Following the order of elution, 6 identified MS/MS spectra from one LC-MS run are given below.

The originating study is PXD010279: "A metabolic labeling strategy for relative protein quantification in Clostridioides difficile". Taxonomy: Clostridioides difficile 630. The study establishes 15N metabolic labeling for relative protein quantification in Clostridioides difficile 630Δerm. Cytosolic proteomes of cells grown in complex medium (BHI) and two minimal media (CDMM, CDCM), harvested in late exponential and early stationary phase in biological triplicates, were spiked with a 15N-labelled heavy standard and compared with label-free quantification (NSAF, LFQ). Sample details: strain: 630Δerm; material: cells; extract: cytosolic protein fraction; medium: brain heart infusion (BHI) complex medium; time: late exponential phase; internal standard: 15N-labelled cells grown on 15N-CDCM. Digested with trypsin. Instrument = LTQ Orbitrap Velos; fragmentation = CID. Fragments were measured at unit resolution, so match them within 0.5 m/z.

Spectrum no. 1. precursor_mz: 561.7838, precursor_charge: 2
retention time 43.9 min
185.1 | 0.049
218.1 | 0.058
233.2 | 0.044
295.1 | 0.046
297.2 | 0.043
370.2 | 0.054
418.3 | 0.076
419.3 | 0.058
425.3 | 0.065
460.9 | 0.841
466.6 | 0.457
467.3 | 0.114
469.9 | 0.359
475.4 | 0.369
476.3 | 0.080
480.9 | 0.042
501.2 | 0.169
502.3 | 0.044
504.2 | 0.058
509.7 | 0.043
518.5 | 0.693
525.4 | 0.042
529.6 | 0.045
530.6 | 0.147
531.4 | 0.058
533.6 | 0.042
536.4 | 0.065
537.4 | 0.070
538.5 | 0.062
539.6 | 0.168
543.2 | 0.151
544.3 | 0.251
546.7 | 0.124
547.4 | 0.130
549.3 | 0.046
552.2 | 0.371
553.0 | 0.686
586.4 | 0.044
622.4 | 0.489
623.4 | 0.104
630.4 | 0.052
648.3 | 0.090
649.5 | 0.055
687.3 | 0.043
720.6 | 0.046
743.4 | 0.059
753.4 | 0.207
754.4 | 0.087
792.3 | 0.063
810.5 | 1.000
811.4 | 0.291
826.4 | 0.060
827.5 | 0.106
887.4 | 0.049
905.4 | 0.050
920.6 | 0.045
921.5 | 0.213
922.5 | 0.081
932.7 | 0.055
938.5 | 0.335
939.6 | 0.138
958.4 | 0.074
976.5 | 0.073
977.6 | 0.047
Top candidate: SPQGMFGSIAK
Reliability: 0.99
Precursor mass error: -0.8 ppm
Share of listed intensity explained: 68%
Cleavages seen: 10 of 10
Source protein: Iron-only hydrogenase, catalytic subunit HymC-like (CD630_34070, Q180Q5)
Assignments:
185.1 | 0.049 <b2>
218.1 | 0.058 <y2>
233.2 | 0.044 <?>
295.1 | 0.046 <b3-H2O>
297.2 | 0.043 <?>
370.2 | 0.054 <b4>
418.3 | 0.076 <y4>
419.3 | 0.058 <?>
425.3 | 0.065 <?>
460.9 | 0.841 <y9-H2O++>
466.6 | 0.457 <?>
467.3 | 0.114 <?>
469.9 | 0.359 <y9++>
475.4 | 0.369 <y5>
476.3 | 0.080 <y5 iso1>
480.9 | 0.042 <?>
501.2 | 0.169 <b5>
502.3 | 0.044 <b5 iso1>
504.2 | 0.058 <?>
509.7 | 0.043 <?>
518.5 | 0.693 <y10++>
525.4 | 0.042 <?>
529.6 | 0.045 <?>
530.6 | 0.147 <?>
531.4 | 0.058 <?>
533.6 | 0.042 <?>
536.4 | 0.065 <?>
537.4 | 0.070 <?>
538.5 | 0.062 <?>
539.6 | 0.168 <?>
543.2 | 0.151 <?>
544.3 | 0.251 <?>
546.7 | 0.124 <?>
547.4 | 0.130 <?>
549.3 | 0.046 <?>
552.2 | 0.371 <?>
553.0 | 0.686 <precursor-H2O++>
586.4 | 0.044 <?>
622.4 | 0.489 <y6>
623.4 | 0.104 <y6 iso1>
630.4 | 0.052 <?>
648.3 | 0.090 <b6>
649.5 | 0.055 <?>
687.3 | 0.043 <b7-H2O>
720.6 | 0.046 <?>
743.4 | 0.059 <?>
753.4 | 0.207 <y7>
754.4 | 0.087 <y7 iso1>
792.3 | 0.063 <b8>
810.5 | 1.000 <y8>
811.4 | 0.291 <y8 iso1>
826.4 | 0.060 <?>
827.5 | 0.106 <?>
887.4 | 0.049 <b9-H2O>
905.4 | 0.050 <b9>
920.6 | 0.045 <?>
921.5 | 0.213 <y9-NH3>
922.5 | 0.081 <y9-NH3 iso1>
932.7 | 0.055 <?>
938.5 | 0.335 <y9>
939.6 | 0.138 <y9 iso1>
958.4 | 0.074 <b10-H2O>
976.5 | 0.073 <b10>
977.6 | 0.047 <b10 iso1>

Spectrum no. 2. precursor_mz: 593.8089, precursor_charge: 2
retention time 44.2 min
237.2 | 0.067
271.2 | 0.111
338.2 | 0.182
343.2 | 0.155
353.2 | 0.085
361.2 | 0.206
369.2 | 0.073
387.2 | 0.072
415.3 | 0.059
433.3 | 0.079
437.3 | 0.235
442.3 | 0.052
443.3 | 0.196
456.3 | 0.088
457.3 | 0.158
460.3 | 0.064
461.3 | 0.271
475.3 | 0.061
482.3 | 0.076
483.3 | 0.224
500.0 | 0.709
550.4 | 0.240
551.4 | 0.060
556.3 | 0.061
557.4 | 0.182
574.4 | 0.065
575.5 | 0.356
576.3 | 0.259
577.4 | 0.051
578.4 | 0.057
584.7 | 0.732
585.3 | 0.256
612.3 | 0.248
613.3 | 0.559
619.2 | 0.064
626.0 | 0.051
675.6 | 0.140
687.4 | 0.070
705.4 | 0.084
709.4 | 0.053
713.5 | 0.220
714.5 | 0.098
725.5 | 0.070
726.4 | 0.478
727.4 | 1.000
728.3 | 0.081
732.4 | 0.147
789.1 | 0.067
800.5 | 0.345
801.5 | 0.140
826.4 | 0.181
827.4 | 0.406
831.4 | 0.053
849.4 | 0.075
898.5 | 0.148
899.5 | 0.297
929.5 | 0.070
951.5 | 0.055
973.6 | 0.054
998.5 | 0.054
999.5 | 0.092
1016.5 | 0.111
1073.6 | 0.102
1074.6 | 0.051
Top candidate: LGSESYIVYR
Reliability: 0.99
Precursor mass error: +0.2 ppm
Share of listed intensity explained: 36%
Cleavages seen: 8 of 9
Source protein: Glutamate synthase (aspB1, Q18C58)
Assignments:
237.2 | 0.067 <?>
271.2 | 0.111 <?>
338.2 | 0.182 <y2>
343.2 | 0.155 <?>
353.2 | 0.085 <?>
361.2 | 0.206 <?>
369.2 | 0.073 <b4-H2O>
387.2 | 0.072 <b4>
415.3 | 0.059 <?>
433.3 | 0.079 <?>
437.3 | 0.235 <y3>
442.3 | 0.052 <?>
443.3 | 0.196 <?>
456.3 | 0.088 <b5-H2O>
457.3 | 0.158 <?>
460.3 | 0.064 <?>
461.3 | 0.271 <?>
475.3 | 0.061 <?>
482.3 | 0.076 <?>
483.3 | 0.224 <?>
500.0 | 0.709 <y8-H2O++>
550.4 | 0.240 <y4>
551.4 | 0.060 <y4 iso1>
556.3 | 0.061 <?>
557.4 | 0.182 <?>
574.4 | 0.065 <?>
575.5 | 0.356 <?>
576.3 | 0.259 <?>
577.4 | 0.051 <?>
578.4 | 0.057 <?>
584.7 | 0.732 <precursor-H2O++>
585.3 | 0.256 <?>
612.3 | 0.248 <?>
613.3 | 0.559 <?>
619.2 | 0.064 <b6-H2O>
626.0 | 0.051 <?>
675.6 | 0.140 <?>
687.4 | 0.070 <?>
705.4 | 0.084 <?>
709.4 | 0.053 <?>
713.5 | 0.220 <y5>
714.5 | 0.098 <y5 iso1>
725.5 | 0.070 <?>
726.4 | 0.478 <?>
727.4 | 1.000 <?>
728.3 | 0.081 <?>
732.4 | 0.147 <b7-H2O>
789.1 | 0.067 <?>
800.5 | 0.345 <y6>
801.5 | 0.140 <y6 iso1>
826.4 | 0.181 <?>
827.4 | 0.406 <?>
831.4 | 0.053 <b8-H2O>
849.4 | 0.075 <b8>
898.5 | 0.148 <?>
899.5 | 0.297 <?>
929.5 | 0.070 <y7>
951.5 | 0.055 <?>
973.6 | 0.054 <?>
998.5 | 0.054 <y8-H2O>
999.5 | 0.092 <y8-NH3>
1016.5 | 0.111 <y8>
1073.6 | 0.102 <y9>
1074.6 | 0.051 <y9 iso1>

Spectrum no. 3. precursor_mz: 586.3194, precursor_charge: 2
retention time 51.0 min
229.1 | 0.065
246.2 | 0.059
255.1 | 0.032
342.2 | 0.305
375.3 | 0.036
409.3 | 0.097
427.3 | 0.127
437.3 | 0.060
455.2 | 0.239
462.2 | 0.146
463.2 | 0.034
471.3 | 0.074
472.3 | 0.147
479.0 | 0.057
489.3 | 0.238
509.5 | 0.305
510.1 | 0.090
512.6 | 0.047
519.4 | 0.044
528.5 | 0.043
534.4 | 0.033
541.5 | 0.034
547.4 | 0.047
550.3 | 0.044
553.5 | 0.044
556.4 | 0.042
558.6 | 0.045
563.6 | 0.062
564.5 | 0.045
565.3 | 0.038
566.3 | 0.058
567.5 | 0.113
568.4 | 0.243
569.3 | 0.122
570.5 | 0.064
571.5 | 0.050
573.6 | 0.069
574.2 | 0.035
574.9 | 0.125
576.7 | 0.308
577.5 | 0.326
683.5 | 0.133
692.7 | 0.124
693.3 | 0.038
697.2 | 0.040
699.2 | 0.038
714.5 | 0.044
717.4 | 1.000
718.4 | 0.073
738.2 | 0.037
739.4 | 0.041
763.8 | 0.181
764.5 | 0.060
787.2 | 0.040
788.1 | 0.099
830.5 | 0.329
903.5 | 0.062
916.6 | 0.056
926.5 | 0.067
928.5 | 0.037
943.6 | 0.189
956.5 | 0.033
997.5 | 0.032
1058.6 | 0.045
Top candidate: IDLIEVNEAR
Reliability: 0.99
Precursor mass error: -0.2 ppm
Share of listed intensity explained: 50%
Cleavages seen: 8 of 9
Source protein: UTP--glucose-1-phosphate uridylyltransferase (gtaB1, Q180Y5)
Assignments:
229.1 | 0.065 <?>
246.2 | 0.059 <y2>
255.1 | 0.032 <?>
342.2 | 0.305 <b3>
375.3 | 0.036 <y3>
409.3 | 0.097 <?>
427.3 | 0.127 <a4>
437.3 | 0.060 <b4-H2O>
455.2 | 0.239 <b4>
462.2 | 0.146 <?>
463.2 | 0.034 <?>
471.3 | 0.074 <y4-H2O>
472.3 | 0.147 <y8++ or y4-NH3>
479.0 | 0.057 <?>
489.3 | 0.238 <y4>
509.5 | 0.305 <?>
510.1 | 0.090 <?>
512.6 | 0.047 <?>
519.4 | 0.044 <?>
528.5 | 0.043 <?>
534.4 | 0.033 <?>
541.5 | 0.034 <?>
547.4 | 0.047 <?>
550.3 | 0.044 <?>
553.5 | 0.044 <?>
556.4 | 0.042 <a5>
558.6 | 0.045 <?>
563.6 | 0.062 <?>
564.5 | 0.045 <?>
565.3 | 0.038 <?>
566.3 | 0.058 <b5-H2O>
567.5 | 0.113 <?>
568.4 | 0.243 <?>
569.3 | 0.122 <?>
570.5 | 0.064 <?>
571.5 | 0.050 <?>
573.6 | 0.069 <?>
574.2 | 0.035 <?>
574.9 | 0.125 <?>
576.7 | 0.308 <?>
577.5 | 0.326 <precursor-H2O++>
683.5 | 0.133 <b6>
692.7 | 0.124 <?>
693.3 | 0.038 <?>
697.2 | 0.040 <?>
699.2 | 0.038 <?>
714.5 | 0.044 <?>
717.4 | 1.000 <y6>
718.4 | 0.073 <y6 iso1>
738.2 | 0.037 <?>
739.4 | 0.041 <?>
763.8 | 0.181 <?>
764.5 | 0.060 <?>
787.2 | 0.040 <?>
788.1 | 0.099 <?>
830.5 | 0.329 <y7>
903.5 | 0.062 <?>
916.6 | 0.056 <?>
926.5 | 0.067 <?>
928.5 | 0.037 <?>
943.6 | 0.189 <y8>
956.5 | 0.033 <?>
997.5 | 0.032 <b9>
1058.6 | 0.045 <y9>

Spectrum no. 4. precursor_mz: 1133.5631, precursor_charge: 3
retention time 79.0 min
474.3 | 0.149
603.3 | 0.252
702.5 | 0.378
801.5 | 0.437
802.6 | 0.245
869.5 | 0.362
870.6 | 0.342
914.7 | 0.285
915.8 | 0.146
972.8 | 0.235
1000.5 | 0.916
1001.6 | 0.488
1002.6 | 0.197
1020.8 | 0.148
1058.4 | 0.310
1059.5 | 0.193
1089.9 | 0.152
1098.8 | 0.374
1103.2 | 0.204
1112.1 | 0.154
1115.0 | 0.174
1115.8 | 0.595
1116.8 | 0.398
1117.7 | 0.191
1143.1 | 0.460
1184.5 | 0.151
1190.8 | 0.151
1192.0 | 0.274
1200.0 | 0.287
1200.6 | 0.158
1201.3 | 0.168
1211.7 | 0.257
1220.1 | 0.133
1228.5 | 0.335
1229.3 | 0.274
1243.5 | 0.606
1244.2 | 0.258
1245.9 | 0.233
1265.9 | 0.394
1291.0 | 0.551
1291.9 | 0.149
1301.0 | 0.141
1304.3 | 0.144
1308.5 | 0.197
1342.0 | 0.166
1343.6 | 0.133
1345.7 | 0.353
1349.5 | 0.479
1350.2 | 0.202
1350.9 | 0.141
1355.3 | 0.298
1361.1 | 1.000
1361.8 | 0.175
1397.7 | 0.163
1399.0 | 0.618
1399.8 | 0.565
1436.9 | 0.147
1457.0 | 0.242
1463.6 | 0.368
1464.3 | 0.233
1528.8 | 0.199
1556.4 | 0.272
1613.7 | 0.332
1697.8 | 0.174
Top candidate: LPEGIEMVMPGDNVTMEVDLINSIVVEEGLR
Reliability: 0.90
Precursor mass error: -4.2 ppm
Share of listed intensity explained: 47%
Cleavages seen: 12 of 30
Source protein: Elongation factor Tu (tuf1, Q18CE4)
Assignments:
474.3 | 0.149 <y4>
603.3 | 0.252 <y5>
702.5 | 0.378 <y6>
801.5 | 0.437 <y7>
802.6 | 0.245 <y7 iso1>
869.5 | 0.362 <b8>
870.6 | 0.342 <?>
914.7 | 0.285 <y8>
915.8 | 0.146 <y8 iso1>
972.8 | 0.235 <?>
1000.5 | 0.916 <b9>
1001.6 | 0.488 <y9>
1002.6 | 0.197 <y9 iso1>
1020.8 | 0.148 <?>
1058.4 | 0.310 <?>
1059.5 | 0.193 <?>
1089.9 | 0.152 <?>
1098.8 | 0.374 <?>
1103.2 | 0.204 <?>
1112.1 | 0.154 <?>
1115.0 | 0.174 <?>
1115.8 | 0.595 <y10>
1116.8 | 0.398 <y10 iso1>
1117.7 | 0.191 <?>
1143.1 | 0.460 <?>
1184.5 | 0.151 <?>
1190.8 | 0.151 <b22-H2O++>
1192.0 | 0.274 <?>
1200.0 | 0.287 <b22++ or y22++>
1200.6 | 0.158 <?>
1201.3 | 0.168 <?>
1211.7 | 0.257 <y11-NH3>
1220.1 | 0.133 <?>
1228.5 | 0.335 <?>
1229.3 | 0.274 <?>
1243.5 | 0.606 <b23++>
1244.2 | 0.258 <?>
1245.9 | 0.233 <?>
1265.9 | 0.394 <y23++>
1291.0 | 0.551 <?>
1291.9 | 0.149 <?>
1301.0 | 0.141 <?>
1304.3 | 0.144 <?>
1308.5 | 0.197 <?>
1342.0 | 0.166 <y12>
1343.6 | 0.133 <?>
1345.7 | 0.353 <?>
1349.5 | 0.479 <b25++>
1350.2 | 0.202 <?>
1350.9 | 0.141 <?>
1355.3 | 0.298 <?>
1361.1 | 1.000 <?>
1361.8 | 0.175 <?>
1397.7 | 0.163 <?>
1399.0 | 0.618 <b26++>
1399.8 | 0.565 <?>
1436.9 | 0.147 <?>
1457.0 | 0.242 <y13>
1463.6 | 0.368 <b27++>
1464.3 | 0.233 <?>
1528.8 | 0.199 <?>
1556.4 | 0.272 <b29++>
1613.7 | 0.332 <?>
1697.8 | 0.174 <b16-NH3>

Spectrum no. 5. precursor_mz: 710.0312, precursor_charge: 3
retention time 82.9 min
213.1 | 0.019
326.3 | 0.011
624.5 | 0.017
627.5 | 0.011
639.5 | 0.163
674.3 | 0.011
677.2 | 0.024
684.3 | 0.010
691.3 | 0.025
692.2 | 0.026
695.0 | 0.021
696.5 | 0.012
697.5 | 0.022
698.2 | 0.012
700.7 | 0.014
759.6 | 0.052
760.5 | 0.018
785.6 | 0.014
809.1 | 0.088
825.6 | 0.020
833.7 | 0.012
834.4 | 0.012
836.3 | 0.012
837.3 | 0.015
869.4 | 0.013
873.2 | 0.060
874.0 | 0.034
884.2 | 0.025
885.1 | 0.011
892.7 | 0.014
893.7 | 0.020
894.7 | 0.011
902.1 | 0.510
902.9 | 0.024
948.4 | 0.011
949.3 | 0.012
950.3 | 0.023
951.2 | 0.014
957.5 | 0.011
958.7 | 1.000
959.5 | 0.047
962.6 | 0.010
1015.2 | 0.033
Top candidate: VLIGEVESVEIEEAFAHEK
Reliability: 0.90
Precursor mass error: -0.8 ppm
Share of listed intensity explained: 77%
Cleavages seen: 7 of 18
Source protein: Aldehyde-alcohol dehydrogenase (adhE1, Q184F6)
Assignments:
213.1 | 0.019 <?>
326.3 | 0.011 <?>
624.5 | 0.017 <?>
627.5 | 0.011 <?>
639.5 | 0.163 <y17+++>
674.3 | 0.011 <?>
677.2 | 0.024 <y18+++>
684.3 | 0.010 <?>
691.3 | 0.025 <?>
692.2 | 0.026 <?>
695.0 | 0.021 <y12++>
696.5 | 0.012 <?>
697.5 | 0.022 <?>
698.2 | 0.012 <?>
700.7 | 0.014 <?>
759.6 | 0.052 <y13++>
760.5 | 0.018 <?>
785.6 | 0.014 <?>
809.1 | 0.088 <y14++>
825.6 | 0.020 <?>
833.7 | 0.012 <?>
834.4 | 0.012 <?>
836.3 | 0.012 <?>
837.3 | 0.015 <?>
869.4 | 0.013 <?>
873.2 | 0.060 <y15++>
874.0 | 0.034 <?>
884.2 | 0.025 <?>
885.1 | 0.011 <?>
892.7 | 0.014 <?>
893.7 | 0.020 <?>
894.7 | 0.011 <?>
902.1 | 0.510 <y16++>
902.9 | 0.024 <?>
948.4 | 0.011 <?>
949.3 | 0.012 <?>
950.3 | 0.023 <?>
951.2 | 0.014 <?>
957.5 | 0.011 <?>
958.7 | 1.000 <y17++>
959.5 | 0.047 <?>
962.6 | 0.010 <?>
1015.2 | 0.033 <y18++>

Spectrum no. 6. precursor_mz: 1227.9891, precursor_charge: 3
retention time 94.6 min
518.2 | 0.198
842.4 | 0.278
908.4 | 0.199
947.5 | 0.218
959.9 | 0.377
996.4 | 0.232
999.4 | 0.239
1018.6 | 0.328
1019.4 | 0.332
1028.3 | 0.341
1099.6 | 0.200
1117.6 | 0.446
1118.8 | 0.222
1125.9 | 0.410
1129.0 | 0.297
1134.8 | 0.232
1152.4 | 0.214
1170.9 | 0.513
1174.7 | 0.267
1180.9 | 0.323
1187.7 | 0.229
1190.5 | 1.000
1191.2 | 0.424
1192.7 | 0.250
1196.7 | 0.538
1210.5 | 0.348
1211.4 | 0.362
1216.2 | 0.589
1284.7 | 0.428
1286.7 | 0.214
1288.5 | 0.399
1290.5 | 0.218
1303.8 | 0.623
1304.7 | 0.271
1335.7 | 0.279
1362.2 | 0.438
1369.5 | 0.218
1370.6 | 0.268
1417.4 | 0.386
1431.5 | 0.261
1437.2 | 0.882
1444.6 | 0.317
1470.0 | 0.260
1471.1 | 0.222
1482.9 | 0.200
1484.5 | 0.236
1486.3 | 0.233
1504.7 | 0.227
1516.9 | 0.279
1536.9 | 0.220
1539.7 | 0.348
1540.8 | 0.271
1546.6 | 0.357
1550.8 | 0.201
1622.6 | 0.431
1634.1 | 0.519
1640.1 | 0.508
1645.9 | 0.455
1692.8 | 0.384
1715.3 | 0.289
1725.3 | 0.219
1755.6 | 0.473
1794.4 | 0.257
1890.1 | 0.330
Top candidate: VLLTGILADSKDILDILEDNNISVVADDLAQETR
Reliability: 0.90
Precursor mass error: +2.6 ppm
Share of listed intensity explained: 19%
Cleavages seen: 6 of 33
Source protein: (R)-2-hydroxyisocaproyl-CoA dehydratase beta subunit (hadC, Q5U923)
Assignments:
518.2 | 0.198 <?>
842.4 | 0.278 <?>
908.4 | 0.199 <?>
947.5 | 0.218 <y8>
959.9 | 0.377 <?>
996.4 | 0.232 <?>
999.4 | 0.239 <?>
1018.6 | 0.328 <y9>
1019.4 | 0.332 <b19++>
1028.3 | 0.341 <?>
1099.6 | 0.200 <y10-H2O>
1117.6 | 0.446 <y10>
1118.8 | 0.222 <y10 iso1>
1125.9 | 0.410 <?>
1129.0 | 0.297 <?>
1134.8 | 0.232 <?>
1152.4 | 0.214 <?>
1170.9 | 0.513 <?>
1174.7 | 0.267 <?>
1180.9 | 0.323 <?>
1187.7 | 0.229 <?>
1190.5 | 1.000 <b22++>
1191.2 | 0.424 <?>
1192.7 | 0.250 <?>
1196.7 | 0.538 <?>
1210.5 | 0.348 <?>
1211.4 | 0.362 <?>
1216.2 | 0.589 <?>
1284.7 | 0.428 <?>
1286.7 | 0.214 <?>
1288.5 | 0.399 <?>
1290.5 | 0.218 <?>
1303.8 | 0.623 <y12>
1304.7 | 0.271 <y12 iso1>
1335.7 | 0.279 <?>
1362.2 | 0.438 <?>
1369.5 | 0.218 <?>
1370.6 | 0.268 <?>
1417.4 | 0.386 <?>
1431.5 | 0.261 <?>
1437.2 | 0.882 <?>
1444.6 | 0.317 <?>
1470.0 | 0.260 <?>
1471.1 | 0.222 <?>
1482.9 | 0.200 <?>
1484.5 | 0.236 <?>
1486.3 | 0.233 <?>
1504.7 | 0.227 <?>
1516.9 | 0.279 <?>
1536.9 | 0.220 <?>
1539.7 | 0.348 <b29++>
1540.8 | 0.271 <?>
1546.6 | 0.357 <?>
1550.8 | 0.201 <b15-NH3>
1622.6 | 0.431 <?>
1634.1 | 0.519 <?>
1640.1 | 0.508 <?>
1645.9 | 0.455 <?>
1692.8 | 0.384 <?>
1715.3 | 0.289 <?>
1725.3 | 0.219 <?>
1755.6 | 0.473 <?>
1794.4 | 0.257 <?>
1890.1 | 0.330 <?>